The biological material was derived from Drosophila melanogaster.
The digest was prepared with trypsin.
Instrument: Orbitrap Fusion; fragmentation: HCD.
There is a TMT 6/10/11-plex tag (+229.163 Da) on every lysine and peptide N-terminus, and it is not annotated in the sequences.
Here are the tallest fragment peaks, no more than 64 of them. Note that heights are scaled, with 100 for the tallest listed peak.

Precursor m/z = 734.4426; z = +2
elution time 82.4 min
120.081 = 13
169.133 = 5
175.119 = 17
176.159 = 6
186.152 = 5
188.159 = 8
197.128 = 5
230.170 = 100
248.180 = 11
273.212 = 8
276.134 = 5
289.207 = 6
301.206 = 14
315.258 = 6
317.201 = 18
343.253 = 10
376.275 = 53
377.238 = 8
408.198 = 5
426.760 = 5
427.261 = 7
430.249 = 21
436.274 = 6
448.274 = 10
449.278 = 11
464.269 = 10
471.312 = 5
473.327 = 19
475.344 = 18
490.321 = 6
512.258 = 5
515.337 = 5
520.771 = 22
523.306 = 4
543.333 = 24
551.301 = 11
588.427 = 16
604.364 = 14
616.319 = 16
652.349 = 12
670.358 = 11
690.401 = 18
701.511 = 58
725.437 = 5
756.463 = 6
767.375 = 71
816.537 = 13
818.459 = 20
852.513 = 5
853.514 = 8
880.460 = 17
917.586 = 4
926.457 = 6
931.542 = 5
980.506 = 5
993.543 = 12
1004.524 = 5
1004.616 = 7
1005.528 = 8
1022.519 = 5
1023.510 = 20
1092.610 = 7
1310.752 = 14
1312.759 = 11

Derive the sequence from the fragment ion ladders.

Taking the precursor at m/z 734.4426 with its charge of 2+, we get a neutral mass of 1466.871 Da.

y series, C-terminal residue first, counted from water plus a proton (19.018):
y1 376.275: +357.257 = K(+229.16)
y2 475.344: +99.069 = V
y3 588.427: +113.083 = L/I
y4 701.511: +113.084 = L/I
y5 816.537: +115.026 = D
y6 917.586: +101.049 = T
y7 1004.616: +87.030 = S
From the last y ion up to MH+: 463.26 = a gap (could be A + Y, or F + S, or H + P, after taking off the terminal +229.16, in either order)

b ions in order from the N-terminus, measured from a proton (1.007):
b1 317.201: +316.194 = S with the terminal +229.16
b2 464.269: +147.068 = F
b3 551.301: +87.032 = S
b4 652.349: +101.048 = T
b5 767.375: +115.026 = D
b6 880.460: +113.085 = L/I
b7 993.543: +113.083 = L/I
b8 1092.610: +99.067 = V
From the final b ion to the whole peptide (MH+ minus water): 357.26 = K(+229.16)

SFSTDLLVK is the matched peptide, and its calculated mass is 1466.875 Da. Caveat: nothing in these steps tells L from I.

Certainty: secure
Fragment assignments: {"imm. F": 120.081, "tag ion": 230.170, "a1": 289.207, "b1": 317.201, "y1": 376.275, "a2": 436.274, "b2": 464.269, "y2": 475.344, "a3": 523.306, "b3": 551.301, "y3": 588.427, "b4": 652.349, "y4": 701.511, "p-H2O++": 725.437, "b5": 767.375, "y5": 816.537, "b6": 880.460, "y6": 917.586, "b7": 993.543, "y7": 1004.616, "b8": 1092.610}